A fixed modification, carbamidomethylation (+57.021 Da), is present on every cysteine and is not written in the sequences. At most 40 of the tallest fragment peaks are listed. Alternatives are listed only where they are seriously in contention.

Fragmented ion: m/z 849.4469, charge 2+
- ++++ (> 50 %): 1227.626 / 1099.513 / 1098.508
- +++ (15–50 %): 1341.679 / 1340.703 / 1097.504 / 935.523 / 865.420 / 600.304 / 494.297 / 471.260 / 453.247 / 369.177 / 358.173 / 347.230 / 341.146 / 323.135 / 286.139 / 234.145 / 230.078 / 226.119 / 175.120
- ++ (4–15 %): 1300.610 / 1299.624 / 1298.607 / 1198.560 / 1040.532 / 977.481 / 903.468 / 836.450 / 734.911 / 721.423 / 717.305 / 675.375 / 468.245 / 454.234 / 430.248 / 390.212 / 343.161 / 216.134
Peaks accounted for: 216.13 is y2-H2O; 230.08 is b2; 234.15 is y2; 341.15 is b3-NH3; 343.16 is DNI internal; 347.23 is y3; 358.17 is b3; 453.25 is b4-H2O; 454.23 is b4-NH3; 471.26 is b4; 494.30 is y4; 600.30 is b5; 721.42 is y6; 734.91 is y12++; 836.45 is y7; 935.52 is y8; 1227.63 is y10; 1340.70 is y11
Top candidate: DNKIEYVDNIFLSK (0.99)
Mods: none; Elemental formula: C77H120N18O25; Calculated monoisotopic mass: 1696.8672 Da; Error: +7.1 ppm; Measured neutral mass: 1696.879 Da; Residues the ladder does not order: D1-N2, N9-I10, S13-K14

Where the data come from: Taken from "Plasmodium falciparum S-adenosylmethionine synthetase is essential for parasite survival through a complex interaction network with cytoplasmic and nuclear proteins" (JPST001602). Conditions of this sample: organism: Plasmodium falciparum; strain: NF54; extract: streptavidin pull-down of biotinylated proteins; method: nanoLC-MS/MS Orbitrap Exploris 480 DDA positive mode. Enzyme used for proteolysis: trypsin. The peptide ions were fragmented by HCD.